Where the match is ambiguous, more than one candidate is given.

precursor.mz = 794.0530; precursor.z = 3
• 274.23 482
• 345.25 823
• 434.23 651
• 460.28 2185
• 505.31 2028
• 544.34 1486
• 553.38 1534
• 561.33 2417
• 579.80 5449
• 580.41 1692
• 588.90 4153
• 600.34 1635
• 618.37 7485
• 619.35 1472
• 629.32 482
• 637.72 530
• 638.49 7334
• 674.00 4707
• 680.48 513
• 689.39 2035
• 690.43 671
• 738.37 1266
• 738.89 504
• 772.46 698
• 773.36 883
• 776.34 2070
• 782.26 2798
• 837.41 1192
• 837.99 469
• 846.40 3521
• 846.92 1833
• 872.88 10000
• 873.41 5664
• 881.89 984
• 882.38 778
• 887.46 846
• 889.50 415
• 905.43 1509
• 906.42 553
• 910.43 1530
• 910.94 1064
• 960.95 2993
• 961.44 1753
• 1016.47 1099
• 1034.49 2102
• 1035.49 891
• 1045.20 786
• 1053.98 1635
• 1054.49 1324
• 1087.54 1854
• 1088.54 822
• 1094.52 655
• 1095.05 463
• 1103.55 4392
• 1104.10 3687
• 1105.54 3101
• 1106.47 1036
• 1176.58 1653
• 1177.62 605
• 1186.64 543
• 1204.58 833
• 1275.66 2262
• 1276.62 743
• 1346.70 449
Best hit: [+304.2071]-EAPGTEDTAVAEDTAGTDAVR
Assignment confidence: very high, 99%
Error: +0.4 ppm
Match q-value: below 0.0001
Species: Streptomyces formicae
Observed mass: 2379.137 Da
Residues the ladder does not order: P3-E6, D7-A9, D13-T14
Matched peaks: y(2) (274.23), y(3) (345.25), y(4) (460.28), y(5) (561.33), y(6) (618.37), y(7) (689.39), y(9) (905.43), y(10) (1034.49), y(11)(2+) (553.38), y(12) (1204.58), b(1) (434.23), b(2) (505.31), b(6) (889.50), b(9) (1176.58), b(9)(2+) (588.90), b(11) (1346.70), b(11)(2+) (674.00), b(12)(2+) (738.37), b(14)(2+) (846.40), b(15)(2+) (881.89), b(16)(2+) (910.43), b(17)(2+) (960.95), b(19)(2+) (1053.98), b(20)(2+) (1103.55), y(6)-18 (600.34), y(8)-18 (772.46), y(8)-17 (773.36), y(9)-18 (887.46), y(10)-18 (1016.47), y(12)-18 (1186.64), b(14)-18(2+) (837.41), b(15)-18(2+) (872.88), b(19)-18(2+) (1045.20), b(20)-18(2+) (1094.52), y(5)-17 or y(11)-18(2+) (544.34), y(13)(2+) or b(10)(2+) (638.49), b(8)-18 or y(11)-18 (1087.54), y(11) or b(8) (1105.54), y(13) or b(10) (1275.66), y(6) iso1 (619.35), y(7) iso1 (690.43), y(9) iso1 (906.42), y(10) iso1 (1035.49), b(9) iso1 (1177.62)

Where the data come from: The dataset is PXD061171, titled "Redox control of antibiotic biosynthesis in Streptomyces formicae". Organism of origin: Streptomyces formicae. Protease: trypsin. MS instrument: Orbitrap Eclipse | fragmentation: CID. The fragment scans are low resolution (about ±0.5 m/z).